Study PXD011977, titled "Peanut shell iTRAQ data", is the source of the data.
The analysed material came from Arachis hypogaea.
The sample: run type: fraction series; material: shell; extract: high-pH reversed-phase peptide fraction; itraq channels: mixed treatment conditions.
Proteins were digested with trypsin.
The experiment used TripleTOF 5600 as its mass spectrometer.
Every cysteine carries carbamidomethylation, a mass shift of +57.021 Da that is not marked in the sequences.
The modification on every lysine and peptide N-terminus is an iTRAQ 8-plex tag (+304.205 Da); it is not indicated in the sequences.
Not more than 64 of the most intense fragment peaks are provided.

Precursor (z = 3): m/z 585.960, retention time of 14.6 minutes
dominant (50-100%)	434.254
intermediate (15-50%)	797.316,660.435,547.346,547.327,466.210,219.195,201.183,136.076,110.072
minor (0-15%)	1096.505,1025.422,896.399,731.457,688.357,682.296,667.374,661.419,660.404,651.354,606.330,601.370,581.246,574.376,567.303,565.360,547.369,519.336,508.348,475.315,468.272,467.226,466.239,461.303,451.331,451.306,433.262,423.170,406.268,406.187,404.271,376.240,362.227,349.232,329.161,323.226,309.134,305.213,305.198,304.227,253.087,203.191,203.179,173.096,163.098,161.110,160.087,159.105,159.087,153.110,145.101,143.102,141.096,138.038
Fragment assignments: y3 +D(-h2o)GR = 329.161, y4 +H = 466.210, y5 +D = 581.246, y6 +T = 682.296, y7 +D = 797.316, y8 +V = 896.399, y9 +E = 1025.422, b1 +E = 434.254, b2 +I = 547.346, b3 +I = 660.435, b4 +A = 731.457, a1 = 406.268, a2 = 519.336, immonium H = 110.072, cleaved tag = 305.213
Peptide matches:
  EIIAEVDTDHD(-h2o)GR (confidence 0.85)
Mods: dehydration on D11 | Elemental formula: C67[13C]7H118N21[15N]O27 | Monoisotopic mass: 1754.8742 Da | Bonds covered: 10 of 12 | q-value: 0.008 | Residues the ladder does not order: D11-R13